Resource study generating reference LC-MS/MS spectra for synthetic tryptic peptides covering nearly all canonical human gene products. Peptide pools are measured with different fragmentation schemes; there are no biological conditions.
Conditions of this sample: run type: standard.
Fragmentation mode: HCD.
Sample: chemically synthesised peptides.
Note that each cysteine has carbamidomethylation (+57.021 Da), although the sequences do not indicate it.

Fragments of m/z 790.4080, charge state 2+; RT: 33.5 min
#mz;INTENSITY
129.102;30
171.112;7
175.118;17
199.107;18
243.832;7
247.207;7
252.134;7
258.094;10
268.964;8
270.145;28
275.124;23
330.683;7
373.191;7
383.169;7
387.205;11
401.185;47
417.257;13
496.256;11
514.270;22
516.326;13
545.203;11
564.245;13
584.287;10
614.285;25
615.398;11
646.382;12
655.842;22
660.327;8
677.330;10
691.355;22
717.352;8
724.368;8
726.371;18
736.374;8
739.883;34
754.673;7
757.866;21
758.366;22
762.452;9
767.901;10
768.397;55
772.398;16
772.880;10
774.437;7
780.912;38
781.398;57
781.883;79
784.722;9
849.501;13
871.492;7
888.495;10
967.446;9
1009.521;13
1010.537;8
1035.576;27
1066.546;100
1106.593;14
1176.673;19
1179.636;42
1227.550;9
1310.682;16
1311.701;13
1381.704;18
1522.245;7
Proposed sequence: TPAMIGCSFVVNRK
Estimated probability: 0.99
Could also be: none close
Modified residues: only the fixed ones; Formula: C68H114N20O19S2; Theoretical neutral mass: 1578.8011 Da; Precursor mass error: +0.2 ppm; Intensity explained: 55%; Backbone bonds with an ion: 12 of 13
Explained peaks:
mz,ion
129.102,y1-H2O+
171.112,a2+
199.107,b2+
252.134,b3-H2O+
270.145,b3+
373.191,a4+
383.169,b4-H2O+
401.185,b4+
417.257,y3+
496.256,b5-H2O+
514.270,b5+
516.326,y4+
615.398,y5+
655.842,y11++
691.355,y12++
717.352,b13++
739.883,y13++
762.452,y6+
781.398,p-H2O++
781.883,p-NH3++
849.501,y7+
1009.521,y8+
1066.546,y9+
1179.636,y10+
1310.682,y11+
1381.704,y12+